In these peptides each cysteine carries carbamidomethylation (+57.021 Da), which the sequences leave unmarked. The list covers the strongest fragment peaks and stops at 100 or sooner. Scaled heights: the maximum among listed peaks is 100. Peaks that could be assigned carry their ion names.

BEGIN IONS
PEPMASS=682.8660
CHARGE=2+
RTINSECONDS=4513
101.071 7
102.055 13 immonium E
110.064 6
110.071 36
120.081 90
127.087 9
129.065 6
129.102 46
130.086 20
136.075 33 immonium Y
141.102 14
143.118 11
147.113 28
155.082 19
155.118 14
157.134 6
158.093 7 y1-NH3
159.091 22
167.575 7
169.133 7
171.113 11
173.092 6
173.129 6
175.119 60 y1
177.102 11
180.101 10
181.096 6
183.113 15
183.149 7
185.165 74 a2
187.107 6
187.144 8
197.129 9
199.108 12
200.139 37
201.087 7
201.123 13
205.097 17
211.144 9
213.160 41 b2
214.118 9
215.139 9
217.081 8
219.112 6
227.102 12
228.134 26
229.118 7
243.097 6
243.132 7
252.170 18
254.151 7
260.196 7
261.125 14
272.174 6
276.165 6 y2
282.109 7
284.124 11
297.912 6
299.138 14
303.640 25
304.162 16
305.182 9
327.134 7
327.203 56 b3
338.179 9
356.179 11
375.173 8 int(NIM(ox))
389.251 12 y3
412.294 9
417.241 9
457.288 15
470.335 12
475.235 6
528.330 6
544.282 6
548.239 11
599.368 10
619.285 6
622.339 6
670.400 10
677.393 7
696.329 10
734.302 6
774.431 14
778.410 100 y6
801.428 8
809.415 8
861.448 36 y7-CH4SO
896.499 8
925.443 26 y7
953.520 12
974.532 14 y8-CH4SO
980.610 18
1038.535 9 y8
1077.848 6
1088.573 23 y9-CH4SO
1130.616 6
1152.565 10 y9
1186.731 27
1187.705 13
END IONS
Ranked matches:
  LVNIM(ox)PYELTR: confident
Modifications: oxidation on M5 | Explained intensity: 34% | Cleavages seen: 7 of 10 | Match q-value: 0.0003 | Protein: Receptor-type tyrosine-protein phosphatase F (PTPRF, P10586) | Location: 1670-1680 | Species: Homo sapiens | Neutral mass: 1363.717 Da

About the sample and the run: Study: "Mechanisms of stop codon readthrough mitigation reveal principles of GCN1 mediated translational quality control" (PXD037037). Species listed for the study: Caenorhabditis elegans and Homo sapiens. The study examines how metazoan cells clear proteins made by stop codon readthrough into the 3′UTR, involving the BAG6 chaperone complex and the ribosome collision sensor GCN1. Proteomics covers affinity pull-downs (GFP-Trap interactome and mRNA pull-down of a YFP reporter) from C. elegans and samples from human HEK293 cells. Cleavage enzyme: trypsin. Run on Q Exactive HF, fragmented with HCD.